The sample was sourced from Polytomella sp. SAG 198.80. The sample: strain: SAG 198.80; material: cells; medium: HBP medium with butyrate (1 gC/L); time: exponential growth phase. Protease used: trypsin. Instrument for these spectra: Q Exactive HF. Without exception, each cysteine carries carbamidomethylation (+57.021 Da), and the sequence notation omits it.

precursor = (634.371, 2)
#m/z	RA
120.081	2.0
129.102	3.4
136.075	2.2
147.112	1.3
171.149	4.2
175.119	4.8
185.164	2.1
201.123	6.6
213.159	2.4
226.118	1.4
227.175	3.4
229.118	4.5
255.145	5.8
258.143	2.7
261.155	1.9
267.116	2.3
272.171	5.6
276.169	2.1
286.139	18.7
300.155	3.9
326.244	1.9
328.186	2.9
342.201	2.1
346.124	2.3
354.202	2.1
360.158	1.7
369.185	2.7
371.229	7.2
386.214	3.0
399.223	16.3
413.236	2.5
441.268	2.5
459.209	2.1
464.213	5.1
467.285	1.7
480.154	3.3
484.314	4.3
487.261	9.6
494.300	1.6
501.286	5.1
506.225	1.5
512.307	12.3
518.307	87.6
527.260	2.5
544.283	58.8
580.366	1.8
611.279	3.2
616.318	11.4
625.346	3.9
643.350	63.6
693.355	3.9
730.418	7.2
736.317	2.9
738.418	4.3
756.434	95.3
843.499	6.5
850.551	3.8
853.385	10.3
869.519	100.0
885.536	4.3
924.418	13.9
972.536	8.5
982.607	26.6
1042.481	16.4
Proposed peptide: ADVILLVGTNPR
Match confidence: almost certain, 99%
Also possible: n/a
Neutral mass: 1266.727 Da
Stretches of unproven order: A1-V3
Peaks accounted for: y8 (869.519); y7 (756.434); y6 (643.350); y5 (544.283); y9 (982.607); b3 (286.139); b4 (399.223); b5 (512.307); y4 (487.261); a4 (371.229); y2-NH3 (255.145); y2 (272.171); y1 (175.119); a5 (484.314); y7-H2O (738.418); y6-H2O (625.346); internal IL (227.175); y3 (386.214); internal DVI (328.186); a3 (258.143); y3-NH3 (369.185); internal DVIL (441.268); y5-NH3 (527.260); internal VI (213.159); internal VI-CO (185.164); internal VIL (326.244); b5-H2O (494.300)